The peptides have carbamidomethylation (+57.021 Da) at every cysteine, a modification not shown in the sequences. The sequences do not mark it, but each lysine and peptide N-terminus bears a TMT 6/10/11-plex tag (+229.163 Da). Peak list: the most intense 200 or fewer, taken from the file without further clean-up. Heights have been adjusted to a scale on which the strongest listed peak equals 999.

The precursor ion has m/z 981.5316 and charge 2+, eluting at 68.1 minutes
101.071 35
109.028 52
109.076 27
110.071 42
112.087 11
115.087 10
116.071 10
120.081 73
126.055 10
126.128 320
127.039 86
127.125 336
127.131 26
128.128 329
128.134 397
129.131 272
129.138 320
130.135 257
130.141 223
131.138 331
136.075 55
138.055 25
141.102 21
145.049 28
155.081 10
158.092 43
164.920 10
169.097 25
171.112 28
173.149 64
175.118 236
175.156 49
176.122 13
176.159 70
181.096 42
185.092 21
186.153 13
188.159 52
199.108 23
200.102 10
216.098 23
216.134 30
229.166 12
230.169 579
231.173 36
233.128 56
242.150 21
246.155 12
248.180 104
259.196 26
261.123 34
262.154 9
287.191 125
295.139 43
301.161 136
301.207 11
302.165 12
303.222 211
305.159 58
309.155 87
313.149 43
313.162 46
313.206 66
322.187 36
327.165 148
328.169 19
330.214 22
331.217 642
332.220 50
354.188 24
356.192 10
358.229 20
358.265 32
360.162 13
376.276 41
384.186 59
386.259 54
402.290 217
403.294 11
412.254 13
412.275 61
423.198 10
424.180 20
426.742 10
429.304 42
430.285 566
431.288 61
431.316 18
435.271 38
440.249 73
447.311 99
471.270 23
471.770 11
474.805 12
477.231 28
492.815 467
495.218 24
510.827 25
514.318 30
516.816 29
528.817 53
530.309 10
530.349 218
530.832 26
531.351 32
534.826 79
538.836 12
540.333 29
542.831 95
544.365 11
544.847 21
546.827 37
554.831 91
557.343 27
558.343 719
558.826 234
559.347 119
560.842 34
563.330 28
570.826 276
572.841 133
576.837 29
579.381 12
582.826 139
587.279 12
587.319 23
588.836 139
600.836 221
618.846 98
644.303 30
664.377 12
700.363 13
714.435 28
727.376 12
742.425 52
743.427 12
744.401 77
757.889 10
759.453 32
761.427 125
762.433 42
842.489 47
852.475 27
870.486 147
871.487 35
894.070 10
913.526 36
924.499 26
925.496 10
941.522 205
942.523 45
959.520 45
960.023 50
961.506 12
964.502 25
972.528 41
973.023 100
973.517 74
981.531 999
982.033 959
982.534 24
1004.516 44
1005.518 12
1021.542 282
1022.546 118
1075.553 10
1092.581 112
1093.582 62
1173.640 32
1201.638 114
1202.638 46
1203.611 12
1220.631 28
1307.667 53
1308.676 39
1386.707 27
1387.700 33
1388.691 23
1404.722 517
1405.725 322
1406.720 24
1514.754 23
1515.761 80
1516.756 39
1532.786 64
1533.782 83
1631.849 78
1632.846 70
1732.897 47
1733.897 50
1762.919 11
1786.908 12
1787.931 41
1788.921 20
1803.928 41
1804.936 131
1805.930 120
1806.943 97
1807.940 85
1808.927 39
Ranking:
- TVQPSQAPYPTQLFR, probability 99%
Modified residues: only the fixed ones | Elemental formula: C87[13C]4H141N22[15N]O25 | Mass error: -4.4 ppm | Share of listed intensity explained: 73% | Bonds covered: 14 of 14 | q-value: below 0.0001 | Species: Mus musculus
Matched peaks: 101.071 = Q immonium; 112.087 = R-NH3 immonium; 120.081 = F immonium; 126.128 = tag reporter; 127.125 = tag reporter; 127.131 = tag reporter; 128.128 = tag reporter; 128.134 = tag reporter; 129.131 = tag reporter; 129.138 = tag reporter; 130.135 = tag reporter; 130.141 = tag reporter; 131.138 = tag reporter; 136.075 = Y immonium; 141.102 = AP-CO internal; 158.092 = y1-NH3; 169.097 = AP internal; 171.112 = PT-CO internal; 175.118 = y1; 176.122 = y1 13C; 181.096 = PT-H2O internal; 185.092 = PS internal; 199.108 = PT internal; 200.102 = QA internal; 216.098 = SQ internal; 230.169 = tag ion; 231.173 = tag ion 13C; 233.128 = PY-CO internal; 242.150 = QL internal; 261.123 = PY internal; 295.139 = QPS-H2O internal; 303.222 = a1; 305.159 = y2-NH3; 309.155 = PTQ-H2O internal; 313.149 = QPS internal; 322.187 = y2; 327.165 = PTQ internal; 328.169 = PTQ internal 13C; 331.217 = b1; 332.220 = b1 13C; 384.186 = PSQA internal; 402.290 = a2; 403.294 = a2 13C; 412.275 = b2-H2O; 430.285 = b2; 431.288 = b2 13C; 435.271 = y3; 440.249 = PTQL internal; 530.349 = a3; 531.351 = a3 13C; 540.333 = b3-H2O; 558.343 = b3; 559.347 = b3 13C; 563.330 = y4; 587.279 = PYPTQ internal; 587.319 = PTQLF internal; 644.303 = PSQAPY internal; 664.377 = y5; 700.363 = PYPTQL internal; 714.435 = a5; 742.425 = b5; 743.427 = b5 13C; 744.401 = y6-NH3; 757.889 = y13-H2O²⁺; 761.427 = y6; 762.433 = y6 13C; 842.489 = a6; 852.475 = b6-H2O; 870.486 = b6; 871.487 = b6 13C; 913.526 = a7; 924.499 = y7; 925.496 = y7 13C; 941.522 = b7; 942.523 = b7 13C; 972.528 = p-H2O²⁺; 973.023 = p-NH3²⁺; 973.517 = p-NH3²⁺ 13C; 981.531 = p²⁺; 982.033 = p²⁺ 13C; 982.534 = p²⁺ 13C2; 1004.516 = y8-NH3; 1005.518 = y8-NH3 13C; 1021.542 = y8; 1022.546 = y8 13C; 1075.553 = y9-NH3; 1092.581 = y9; 1093.582 = y9 13C; 1173.640 = a9; 1201.638 = b9; 1202.638 = b9 13C; 1203.611 = y10-NH3; 1220.631 = y10; 1307.667 = y11; 1308.676 = y11 13C; 1386.707 = y12-H2O; 1387.700 = y12-NH3; 1388.691 = y12-NH3 13C; 1404.722 = y12; 1405.725 = y12 13C; 1406.720 = y12 13C2; 1515.761 = y13-NH3; 1516.756 = y13-NH3 13C; 1532.786 = y13; 1533.782 = y13 13C; 1631.849 = y14; 1632.846 = y14 13C

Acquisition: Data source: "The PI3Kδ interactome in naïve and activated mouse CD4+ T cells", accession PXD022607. Derived from Mus musculus. Conditions of this sample: material: CD4+ T cell blasts; extract: streptavidin affinity purification; mixed: p110δ-AviTag vs control pull-down, unstimulated vs TCR-stimulated. Digest: trypsin. Peptides were fragmented with HCD and the spectra were recorded on Q Exactive Plus.